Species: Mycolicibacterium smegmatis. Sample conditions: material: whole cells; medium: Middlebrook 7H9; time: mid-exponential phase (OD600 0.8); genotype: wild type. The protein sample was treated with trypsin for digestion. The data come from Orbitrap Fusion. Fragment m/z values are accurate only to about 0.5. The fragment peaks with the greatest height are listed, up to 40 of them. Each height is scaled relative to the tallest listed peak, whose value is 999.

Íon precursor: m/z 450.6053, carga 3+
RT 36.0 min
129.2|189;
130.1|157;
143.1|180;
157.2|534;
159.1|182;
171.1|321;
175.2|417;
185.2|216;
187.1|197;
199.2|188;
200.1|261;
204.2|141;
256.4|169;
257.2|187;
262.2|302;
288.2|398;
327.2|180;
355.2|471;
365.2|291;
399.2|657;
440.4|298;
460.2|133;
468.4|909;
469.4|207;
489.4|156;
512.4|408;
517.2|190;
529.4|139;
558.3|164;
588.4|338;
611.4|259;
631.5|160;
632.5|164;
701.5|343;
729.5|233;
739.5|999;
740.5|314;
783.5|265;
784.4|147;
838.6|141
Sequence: RVVIVGDVLHSR (0.99)
Modifications: none; Calculated monoisotopic mass: 1348.7939 Da; Intensity explained: 60%; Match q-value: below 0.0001; Residues whose order the peaks leave open: R1-V3, G6-D7
Ion assignments: 129.2 a1, 157.2 y1-H2O, 175.2 y1, 262.2 y2, 355.2 b3, 399.2 y3, 440.4 a4, 468.4 b4, 469.4 b4 13C, 489.4 y9-H2O++, 512.4 y4, 588.4 b11++, 611.4 y5, 739.5 b7, 740.5 b7 13C, 783.5 y7, 784.4 y7 13C, 838.6 b8